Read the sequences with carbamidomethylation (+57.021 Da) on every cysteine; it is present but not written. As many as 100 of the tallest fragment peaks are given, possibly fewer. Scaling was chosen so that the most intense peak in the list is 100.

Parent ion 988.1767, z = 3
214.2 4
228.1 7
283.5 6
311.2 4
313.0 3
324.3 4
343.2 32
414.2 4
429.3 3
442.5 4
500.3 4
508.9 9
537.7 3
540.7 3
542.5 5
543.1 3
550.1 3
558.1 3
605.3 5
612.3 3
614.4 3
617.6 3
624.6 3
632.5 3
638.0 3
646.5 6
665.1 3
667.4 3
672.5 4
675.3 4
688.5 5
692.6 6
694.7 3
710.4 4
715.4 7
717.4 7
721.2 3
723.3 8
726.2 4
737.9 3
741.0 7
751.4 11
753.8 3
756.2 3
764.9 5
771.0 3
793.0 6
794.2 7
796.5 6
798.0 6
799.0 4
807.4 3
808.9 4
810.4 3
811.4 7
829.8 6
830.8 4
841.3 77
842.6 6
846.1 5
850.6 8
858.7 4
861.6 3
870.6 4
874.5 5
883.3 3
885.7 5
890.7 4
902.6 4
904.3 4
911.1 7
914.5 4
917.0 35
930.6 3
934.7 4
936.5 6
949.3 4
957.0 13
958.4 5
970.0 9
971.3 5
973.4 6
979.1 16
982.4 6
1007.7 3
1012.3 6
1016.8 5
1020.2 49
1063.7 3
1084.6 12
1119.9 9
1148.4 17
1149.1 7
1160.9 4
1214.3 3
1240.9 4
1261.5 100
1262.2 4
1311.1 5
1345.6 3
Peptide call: VDQVPEGAKPNGAAQPAGSGDRVFASPLAR - almost certain, 99%
Modified residues: none; Chemical formula: C127H204N40O42; Calculated mass: 2961.5057 Da; Bonds covered: 10 of 29; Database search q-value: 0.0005; Observed mass: 2961.508 Da
Assigned peaks:
- 1261.5: y26^2+
- 841.3: y26^3+
- 1020.2: y21^2+
- 343.2: b3
- 1148.4: y24^2+
- 751.4: y15^2+
- 508.9: y9^2+
- 1119.9: y23^2+
- 850.6: y17^2+
- 796.5: b8
- 614.4: y6

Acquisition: The sample was taken from Methylorubrum extorquens PA1. Experimental condition: strain: PA1; material: bacterial cells. Digestion enzyme: trypsin. Acquired on Orbitrap Fusion with HCD. Fragment tolerance: 0.5 m/z.